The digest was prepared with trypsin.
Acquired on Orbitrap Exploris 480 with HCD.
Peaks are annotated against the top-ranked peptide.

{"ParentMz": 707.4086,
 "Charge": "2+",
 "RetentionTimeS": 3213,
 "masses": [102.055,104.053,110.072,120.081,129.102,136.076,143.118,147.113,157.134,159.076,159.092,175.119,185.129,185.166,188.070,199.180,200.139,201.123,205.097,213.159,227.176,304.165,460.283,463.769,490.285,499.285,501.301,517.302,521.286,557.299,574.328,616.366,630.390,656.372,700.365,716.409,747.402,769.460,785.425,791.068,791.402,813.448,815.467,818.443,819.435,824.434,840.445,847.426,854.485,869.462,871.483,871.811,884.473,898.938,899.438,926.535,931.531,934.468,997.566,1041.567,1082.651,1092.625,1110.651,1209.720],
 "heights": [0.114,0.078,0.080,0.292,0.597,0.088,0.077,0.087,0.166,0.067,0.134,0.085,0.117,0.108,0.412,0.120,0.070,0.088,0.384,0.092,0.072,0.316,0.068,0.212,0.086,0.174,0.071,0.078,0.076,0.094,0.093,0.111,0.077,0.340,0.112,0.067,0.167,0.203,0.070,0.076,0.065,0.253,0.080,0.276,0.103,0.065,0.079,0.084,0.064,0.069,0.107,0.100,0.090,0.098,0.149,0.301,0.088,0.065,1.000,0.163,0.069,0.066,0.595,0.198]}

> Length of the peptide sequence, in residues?
It has 13 residues.

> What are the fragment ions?
ion	m/z
y(1)	205.097
y(2)	304.165
b(7)	700.365
b(8)	813.448
b(9)	926.535
b(9)²⁺	463.769
b(10)	997.566
b(10)²⁺	499.285
b(11)	1110.651
b(12)	1209.720
b(10)-H2O²⁺	490.285
a(11)	1082.651
E immonium	102.055
W immonium	159.092

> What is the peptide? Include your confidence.
KQSIGGELLALVW
Certainty: almost certain, 99%
Likely interfering peptide: RITDAVITNGFLAMVDAAIK, charge 3, m/z 707.06; its peaks: y(1) 147.113, y(5) 517.302, y(6) 616.366, b(6) 656.372, y(7) 747.402, b(7) 769.460, y(8) 818.443, y(9) 931.531, b(10) 1041.567